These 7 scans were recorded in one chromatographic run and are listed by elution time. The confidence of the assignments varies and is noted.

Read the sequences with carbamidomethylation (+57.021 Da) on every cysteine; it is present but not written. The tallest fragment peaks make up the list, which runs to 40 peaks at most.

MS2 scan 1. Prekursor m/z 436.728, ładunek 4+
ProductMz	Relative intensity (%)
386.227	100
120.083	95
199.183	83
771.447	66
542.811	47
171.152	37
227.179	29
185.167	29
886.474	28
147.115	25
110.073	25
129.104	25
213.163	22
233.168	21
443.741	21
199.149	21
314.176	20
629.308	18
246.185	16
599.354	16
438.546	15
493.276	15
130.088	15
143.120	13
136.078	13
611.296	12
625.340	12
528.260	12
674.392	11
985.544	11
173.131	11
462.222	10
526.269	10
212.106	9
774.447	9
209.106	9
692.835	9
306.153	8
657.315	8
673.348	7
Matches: {"FLVAHECTIHQNFK": "90%"}
Fragment matches: imm. H 110.073; imm. F 120.083; y1-H2O 129.104; y1-NH3 130.088; y1 147.115; a2 233.168; y10+++ 438.546; y11+++ 462.222; y10++ 657.315; y5 673.348; y11++ 692.835
Probable second peptide in the scan: IIVVDPGKNEVK, charge 3, m/z 437.60; its peaks: b2 227.179; y2 246.185; y6 674.392; y7 771.447; y8 886.474; y9 985.544

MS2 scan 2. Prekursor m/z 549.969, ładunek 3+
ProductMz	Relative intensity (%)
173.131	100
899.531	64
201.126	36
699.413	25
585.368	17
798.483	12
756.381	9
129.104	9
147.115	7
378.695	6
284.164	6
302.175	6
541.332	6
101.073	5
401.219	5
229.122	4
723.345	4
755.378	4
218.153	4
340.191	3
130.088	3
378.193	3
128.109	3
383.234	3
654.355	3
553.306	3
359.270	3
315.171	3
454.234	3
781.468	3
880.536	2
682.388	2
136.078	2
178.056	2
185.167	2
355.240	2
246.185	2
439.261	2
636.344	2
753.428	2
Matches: {"VKVPTEATVCELSSK": "60%"}
Fragment matches: y1-NH3 130.088; y1 147.115; y6 723.345

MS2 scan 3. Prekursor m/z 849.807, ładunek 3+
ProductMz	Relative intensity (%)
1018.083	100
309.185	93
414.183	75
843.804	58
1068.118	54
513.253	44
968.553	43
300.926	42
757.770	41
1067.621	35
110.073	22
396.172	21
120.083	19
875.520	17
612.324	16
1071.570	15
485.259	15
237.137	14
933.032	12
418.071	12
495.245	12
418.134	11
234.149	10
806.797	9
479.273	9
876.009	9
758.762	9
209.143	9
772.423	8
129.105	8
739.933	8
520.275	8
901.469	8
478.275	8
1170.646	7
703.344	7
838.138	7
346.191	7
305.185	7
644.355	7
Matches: {"EFHVVADTGIHARPATLLVQSASK": "90%"}
Fragment matches: imm. H 110.073; imm. F 120.083; y1-H2O 129.105; internal-HV-CO 209.143; y2 234.149; internal-HV 237.137; y3 305.185; b3-H2O 396.172; b3 414.183; a4 485.259; b4-H2O 495.245; b4 513.253; y5 520.275; b5 612.324; y14++ 739.933; y22+++ 757.770; y23+++ 806.797; prec-H2O+++ 843.804; y17++ 875.520; y18++ 933.032; y19++ 968.553; y20++ 1018.083; y21++ 1067.621; y21++ isotope 1068.118

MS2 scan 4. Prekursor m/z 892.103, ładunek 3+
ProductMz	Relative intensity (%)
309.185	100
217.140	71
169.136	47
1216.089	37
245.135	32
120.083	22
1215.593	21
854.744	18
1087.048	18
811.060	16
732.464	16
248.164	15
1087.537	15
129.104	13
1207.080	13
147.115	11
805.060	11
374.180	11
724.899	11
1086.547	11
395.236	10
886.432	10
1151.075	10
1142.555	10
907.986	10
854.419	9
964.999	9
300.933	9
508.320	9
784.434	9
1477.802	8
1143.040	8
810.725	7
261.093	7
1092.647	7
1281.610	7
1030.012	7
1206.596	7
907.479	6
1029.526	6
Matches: {"LMEENEDTKNLSNEDKFELFTK": "90%"}
Fragment matches: imm. F 120.083; y1-H2O 129.104; y1 147.115; a2 217.140; b2 245.135; y2 248.164; internal-ME 261.093; b3 374.180; y3 395.236; y4 508.320; y6 784.434; y20+++ 810.725; y20+++ isotope 811.060; prec-NH3+++ 886.432; y15++ 907.479; y15++ isotope 907.986; y16++ 964.999; y17++ 1029.526; y18++ 1086.547; y18++ isotope 1087.048; y19-NH3++ 1142.555; y20-NH3++ 1207.080; y20++ 1215.593; y20++ isotope 1216.089

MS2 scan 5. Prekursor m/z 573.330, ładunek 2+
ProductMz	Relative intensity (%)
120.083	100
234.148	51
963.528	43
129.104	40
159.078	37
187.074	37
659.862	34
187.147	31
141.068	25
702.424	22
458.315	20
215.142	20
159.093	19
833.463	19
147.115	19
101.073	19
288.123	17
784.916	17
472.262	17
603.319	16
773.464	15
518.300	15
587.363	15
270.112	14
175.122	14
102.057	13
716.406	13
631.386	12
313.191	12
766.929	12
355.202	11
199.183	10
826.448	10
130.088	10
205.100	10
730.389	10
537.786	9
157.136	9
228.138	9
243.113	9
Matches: {"LAQMAITELR": "90%"}
Fragment matches: imm. Q 101.073; imm. E 102.057; a2 157.136; y1 175.122; b3 313.191; y8-H2O++ 472.262; y4 518.300; y5 631.386; y6 702.424; y7 833.463

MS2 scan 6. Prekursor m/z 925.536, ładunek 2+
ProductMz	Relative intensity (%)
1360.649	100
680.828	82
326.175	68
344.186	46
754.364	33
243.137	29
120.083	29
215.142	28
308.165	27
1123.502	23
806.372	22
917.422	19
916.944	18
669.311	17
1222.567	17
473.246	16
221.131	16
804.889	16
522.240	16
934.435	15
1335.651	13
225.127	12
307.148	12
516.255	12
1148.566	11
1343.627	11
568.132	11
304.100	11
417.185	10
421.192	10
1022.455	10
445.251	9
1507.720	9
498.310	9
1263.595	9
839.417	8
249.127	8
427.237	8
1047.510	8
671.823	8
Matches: {"RLLDLNAPNIIVQNEK": "60%"}
Fragment matches: b4 498.310

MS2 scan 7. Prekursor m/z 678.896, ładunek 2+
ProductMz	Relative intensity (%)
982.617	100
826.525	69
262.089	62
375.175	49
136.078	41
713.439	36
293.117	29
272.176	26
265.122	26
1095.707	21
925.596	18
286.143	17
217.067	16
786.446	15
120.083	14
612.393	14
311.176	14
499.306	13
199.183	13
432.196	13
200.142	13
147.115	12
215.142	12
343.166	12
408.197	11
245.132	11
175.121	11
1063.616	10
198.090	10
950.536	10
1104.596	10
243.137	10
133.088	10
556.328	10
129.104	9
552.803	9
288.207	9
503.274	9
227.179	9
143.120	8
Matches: {"M(+15.99)NLGVLTLNIPR": "50%", "M(+15.99)NLGVLTLNLPR": "50%"}
Fragment matches, taking the likeliest candidate: y1 175.121; b2-CH4SO 198.090; internal-LT 215.142; b2 262.089; y2 272.176; b3-CH4SO 311.176; b3 375.175; b4 432.196; y4 499.306; y5 612.393; y6 713.439; y7 826.525; y8 925.596; y9 982.617; y10 1095.707

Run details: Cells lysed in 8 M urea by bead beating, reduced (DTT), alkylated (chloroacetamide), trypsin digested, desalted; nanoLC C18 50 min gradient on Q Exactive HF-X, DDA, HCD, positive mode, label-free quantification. Experimental condition: material: bacterial cells; medium: meat simulation medium; time: exponential growth phase. Enzyme: trypsin. The fragmentation method was HCD, and the measurements were made on Q Exactive HF-X.